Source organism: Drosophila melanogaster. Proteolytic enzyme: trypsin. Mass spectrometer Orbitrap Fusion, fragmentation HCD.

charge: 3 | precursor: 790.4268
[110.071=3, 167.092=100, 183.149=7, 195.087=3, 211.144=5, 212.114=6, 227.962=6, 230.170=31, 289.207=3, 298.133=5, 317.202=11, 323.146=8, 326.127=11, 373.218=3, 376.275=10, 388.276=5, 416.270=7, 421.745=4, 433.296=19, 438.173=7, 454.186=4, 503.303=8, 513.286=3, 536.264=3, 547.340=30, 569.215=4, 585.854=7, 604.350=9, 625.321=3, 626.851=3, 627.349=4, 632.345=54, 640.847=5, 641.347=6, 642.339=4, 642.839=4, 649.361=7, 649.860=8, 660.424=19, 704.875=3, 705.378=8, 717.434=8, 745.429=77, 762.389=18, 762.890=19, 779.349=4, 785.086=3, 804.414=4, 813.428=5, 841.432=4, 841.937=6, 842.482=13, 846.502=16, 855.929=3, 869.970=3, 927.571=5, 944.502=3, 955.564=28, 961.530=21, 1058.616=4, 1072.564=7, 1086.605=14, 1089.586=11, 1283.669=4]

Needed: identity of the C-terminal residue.
Lysine [K].

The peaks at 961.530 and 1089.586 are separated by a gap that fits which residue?
The two peaks differ by 128.056; this matches glutamine (Q), residue mass 128.059.

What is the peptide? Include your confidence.
(+229.16)-SVSELPIMH(+57.02)QDWLNGK(+229.16)
How sure: 0.90

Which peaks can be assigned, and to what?
ion	m/z
y1	376.28
y2	433.30
y3	547.34
y4	660.42
y5	846.50
y6	961.53
y7	1089.59
y8	1283.67
y8++	642.34
b1	317.20
b2	416.27
b3	503.30
b4	632.35
b5	745.43
b6	842.48
b7	955.56
b8	1086.61
b9++	640.85
b10++	704.88
b11++	762.39
y6-NH3	944.50
y7-NH3	1072.56
y11-NH3++	804.41
a1	289.21
a2	388.28
a4	604.35
a5	717.43
a7	927.57
a8	1058.62
int LP-CO	183.15
int LP	211.14
int MH(+57.02)-CO	298.13
int H(+57.02)Q	323.15
int MH(+57.02)	326.13
int H(+57.02)QD	438.17
int MH(+57.02)Q	454.19
int PIMH(+57.02)	536.26
int MH(+57.02)QD	569.22
int PIMH(+57.02)QD	779.35
immonium H	110.07
cleaved tag	230.17
b9++ iso1	641.35
y8++ iso1	642.84
b11++ iso1	762.89

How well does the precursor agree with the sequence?
The error is -1.2 ppm relative to the theoretical m/z of 790.4278.